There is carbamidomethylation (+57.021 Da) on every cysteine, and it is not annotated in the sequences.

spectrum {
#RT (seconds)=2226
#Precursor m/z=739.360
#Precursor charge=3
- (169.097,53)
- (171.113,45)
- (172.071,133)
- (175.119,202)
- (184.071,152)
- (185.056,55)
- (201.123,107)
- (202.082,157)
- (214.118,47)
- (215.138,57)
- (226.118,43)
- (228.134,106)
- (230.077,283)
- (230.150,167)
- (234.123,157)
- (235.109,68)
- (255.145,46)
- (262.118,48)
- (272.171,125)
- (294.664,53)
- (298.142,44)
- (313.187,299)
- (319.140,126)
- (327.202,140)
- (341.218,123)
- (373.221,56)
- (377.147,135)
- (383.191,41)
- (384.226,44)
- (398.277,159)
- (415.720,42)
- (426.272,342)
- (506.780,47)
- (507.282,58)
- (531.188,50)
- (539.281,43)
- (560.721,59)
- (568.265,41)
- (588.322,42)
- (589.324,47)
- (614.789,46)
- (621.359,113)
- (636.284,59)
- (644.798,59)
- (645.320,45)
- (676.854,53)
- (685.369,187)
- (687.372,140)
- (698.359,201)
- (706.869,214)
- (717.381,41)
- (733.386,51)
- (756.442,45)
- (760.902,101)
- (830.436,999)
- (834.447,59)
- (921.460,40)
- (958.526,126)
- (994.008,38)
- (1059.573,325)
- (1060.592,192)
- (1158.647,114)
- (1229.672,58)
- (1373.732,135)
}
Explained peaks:
y_1	175.119
y_2	272.171
y_3	373.221
y_7	733.386
y_8	830.436
y_8^2	415.720
y_9	958.526
y_10	1059.573
y_11	1158.647
y_12	1229.672
y_14	1373.732
y_14^2	687.372
y_15^2	760.902
y_16^2	834.447
y_19^2	994.008
b_2	230.077
b_3	377.147
y_2-NH3	255.145
y_4-NH3^2	228.134
b_5-H2O	531.188
a_2	202.082
int. AV	171.113
int. VT	201.123
int. TK	230.150
int. KPS	313.187
int. TKP	327.202
int. VTKP	426.272
Assignment: NDFGN(+0.98)FFGSAVTKPSSSVTPR (95%)
PTMs: deamidation on N5
Elemental formula: C98H146N26O33
Calculated mass: 2215.0546 Da
Matched intensity: 59%
Bonds covered: 14 of 20
From protein: Zinc finger CCCH domain-containing protein 7A (ZC3H7A, Q8IWR0)
Protein positions: 413-433
Residues the ladder does not order: N1-D2, G4-N5, G8-S9, S15-V18

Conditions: The sample was obtained from Homo sapiens. The sample: material: lung tissue; clinical group: lung squamous cell carcinoma tumor; method: label-free LC-MS/MS, Q Exactive, basic reversed-phase fractionation; fraction: bRPLC fraction 10. Enzyme used for proteolysis: trypsin. Precursors were fragmented using HCD.